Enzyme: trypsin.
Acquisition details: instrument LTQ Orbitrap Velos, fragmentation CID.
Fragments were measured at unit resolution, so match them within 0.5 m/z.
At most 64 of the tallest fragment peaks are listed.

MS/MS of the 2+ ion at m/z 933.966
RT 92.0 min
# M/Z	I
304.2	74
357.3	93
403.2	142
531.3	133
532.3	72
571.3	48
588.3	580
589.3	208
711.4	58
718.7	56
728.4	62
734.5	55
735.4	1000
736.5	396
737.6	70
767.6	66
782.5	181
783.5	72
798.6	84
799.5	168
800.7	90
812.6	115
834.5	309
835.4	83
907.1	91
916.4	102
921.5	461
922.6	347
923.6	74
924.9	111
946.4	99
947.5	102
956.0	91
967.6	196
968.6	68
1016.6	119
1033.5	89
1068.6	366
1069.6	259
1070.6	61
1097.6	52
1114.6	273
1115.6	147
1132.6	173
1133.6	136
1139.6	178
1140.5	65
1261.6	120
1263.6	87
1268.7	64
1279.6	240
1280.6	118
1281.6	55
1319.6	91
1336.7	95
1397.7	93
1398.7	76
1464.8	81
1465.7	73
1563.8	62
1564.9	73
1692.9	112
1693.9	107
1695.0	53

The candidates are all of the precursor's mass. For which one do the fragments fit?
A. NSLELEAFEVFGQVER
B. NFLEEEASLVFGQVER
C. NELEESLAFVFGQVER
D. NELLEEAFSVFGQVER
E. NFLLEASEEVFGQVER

The answer is D, NELLEEAFSVFGQVER. Matched ions (b and y): 13 for A, 14 for B, 15 for C, 23 for D and 13 for E.

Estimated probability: 0.99
Peak labels: 304.2 is y2, 357.3 is b3, 403.2 is y3, 531.3 is y4, 588.3 is y5, 589.3 is y5 13C, 711.4 is b6-NH3, 728.4 is b6, 735.4 is y6, 736.5 is y6 13C, 782.5 is b7-NH3, 783.5 is b7-NH3 13C, 799.5 is b7, 812.6 is y14²⁺, 834.5 is y7, 835.4 is y7 13C, 921.5 is y8, 922.6 is y8 13C, 924.9 is precursor-H2O²⁺, 946.4 is b8, 1016.6 is b9-NH3, 1033.5 is b9, 1068.6 is y9, 1069.6 is y9 13C, 1114.6 is b10-H2O, 1115.6 is b10-H2O 13C, 1132.6 is b10, 1133.6 is b10 13C, 1139.6 is y10, 1140.5 is y10 13C, 1261.6 is b11-H2O, 1268.7 is y11, 1279.6 is b11, 1280.6 is b11 13C, 1319.6 is b12-NH3, 1336.7 is b12, 1397.7 is y12, 1398.7 is y12 13C, 1464.8 is b13, 1465.7 is b13 13C, 1563.8 is b14, 1564.9 is b14 13C, 1692.9 is b15, 1693.9 is b15 13C